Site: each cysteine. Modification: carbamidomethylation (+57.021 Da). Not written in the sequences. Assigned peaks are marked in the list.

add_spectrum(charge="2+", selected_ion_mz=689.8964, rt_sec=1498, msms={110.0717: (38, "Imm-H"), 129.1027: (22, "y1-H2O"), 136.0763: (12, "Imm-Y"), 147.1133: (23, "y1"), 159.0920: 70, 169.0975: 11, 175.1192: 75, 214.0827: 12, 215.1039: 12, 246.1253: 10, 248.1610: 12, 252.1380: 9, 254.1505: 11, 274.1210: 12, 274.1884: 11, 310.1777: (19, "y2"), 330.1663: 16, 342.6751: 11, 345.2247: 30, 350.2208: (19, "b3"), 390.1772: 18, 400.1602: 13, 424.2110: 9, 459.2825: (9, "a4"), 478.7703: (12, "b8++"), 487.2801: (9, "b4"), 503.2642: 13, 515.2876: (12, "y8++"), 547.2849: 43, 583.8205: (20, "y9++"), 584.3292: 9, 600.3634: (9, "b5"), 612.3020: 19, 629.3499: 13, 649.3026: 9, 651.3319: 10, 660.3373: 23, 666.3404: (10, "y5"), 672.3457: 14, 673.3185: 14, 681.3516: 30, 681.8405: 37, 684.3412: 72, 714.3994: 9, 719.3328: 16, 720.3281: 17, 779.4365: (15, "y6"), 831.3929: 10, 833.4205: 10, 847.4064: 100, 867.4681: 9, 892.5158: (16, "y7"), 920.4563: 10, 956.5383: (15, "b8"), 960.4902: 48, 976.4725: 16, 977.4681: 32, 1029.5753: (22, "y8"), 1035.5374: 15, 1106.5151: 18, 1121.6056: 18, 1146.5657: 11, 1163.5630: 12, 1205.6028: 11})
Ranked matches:
  LVHHILQDIYK 0.99
Modifications: none; Chemical formula: C65H103N17O16; Calculated mass: 1377.7769 Da; Cleavages seen: 8 of 10; Protein: THUMP domain-containing protein 1 (THUMPD1, Q24K03); Organism: Bos taurus; Observed mass: 1377.778 Da; Order not fixed by the main ion series: L1-V2, Q7-D8

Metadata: The sample analysed here came from Bos taurus. The sample: strain: Holstein; material: rumen epithelium. Protease used: trypsin. The instrument in this experiment was Q Exactive HF; ions were fragmented by HCD.